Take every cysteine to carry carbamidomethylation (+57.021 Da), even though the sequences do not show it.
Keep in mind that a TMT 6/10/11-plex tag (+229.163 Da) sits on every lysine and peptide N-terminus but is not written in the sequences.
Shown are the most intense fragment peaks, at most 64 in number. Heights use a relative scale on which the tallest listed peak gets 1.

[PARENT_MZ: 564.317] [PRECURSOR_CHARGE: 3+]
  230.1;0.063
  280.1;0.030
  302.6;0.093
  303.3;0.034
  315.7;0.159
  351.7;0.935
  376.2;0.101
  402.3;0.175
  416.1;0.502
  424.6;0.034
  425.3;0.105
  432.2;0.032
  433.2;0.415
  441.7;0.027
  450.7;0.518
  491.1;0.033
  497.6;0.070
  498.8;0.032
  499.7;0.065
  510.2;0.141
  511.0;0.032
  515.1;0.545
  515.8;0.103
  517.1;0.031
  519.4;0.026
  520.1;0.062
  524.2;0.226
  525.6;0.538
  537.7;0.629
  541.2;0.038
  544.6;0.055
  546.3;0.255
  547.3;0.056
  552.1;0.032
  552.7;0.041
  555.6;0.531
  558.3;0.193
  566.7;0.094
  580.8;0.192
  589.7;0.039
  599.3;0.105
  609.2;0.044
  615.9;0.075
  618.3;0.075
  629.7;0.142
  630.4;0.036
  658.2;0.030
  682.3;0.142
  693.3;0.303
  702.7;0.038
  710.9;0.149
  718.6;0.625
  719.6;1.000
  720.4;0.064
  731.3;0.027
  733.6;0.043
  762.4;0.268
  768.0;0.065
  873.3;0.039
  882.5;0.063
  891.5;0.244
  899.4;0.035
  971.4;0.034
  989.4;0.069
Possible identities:
#1 KDES[+79.9663]FLGK - near certain, 99%
Mods: phosphorylation on S4
Molecular formula: C65[13C]12H127N13[15N]3O23P
Calculated monoisotopic mass: 1689.9311 Da
Cleavages seen: 6 of 7
Ions assigned: 351.7: b2²⁺; 450.7: b4-H3PO4²⁺; 416.1: b3²⁺ or y2-NH3; 433.2: y2; 693.3: y4; 762.4: y5-H3PO4; 546.3: y3; 891.5: y6-H3PO4; 524.2: b5-H3PO4²⁺; 558.3: parent-H2O³⁺; 580.8: b6-H3PO4²⁺; 629.7: b6²⁺; 376.2: y1; 989.4: y6; 499.7: b4²⁺; 547.3: y3 isotope; 609.2: b7-H3PO4²⁺; 552.7: y7²⁺

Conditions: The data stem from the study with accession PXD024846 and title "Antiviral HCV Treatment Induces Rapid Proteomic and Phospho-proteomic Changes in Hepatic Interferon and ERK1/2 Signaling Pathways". Species of origin: Homo sapiens. The sample: material: liver biopsy; clinical group: chronic hepatitis C virus infection; treatment: before and after direct-acting antiviral therapy mixed in TMT plex. Source instrument: Orbitrap Fusion. Low-resolution MS/MS; allow 0.5 m/z on fragment masses.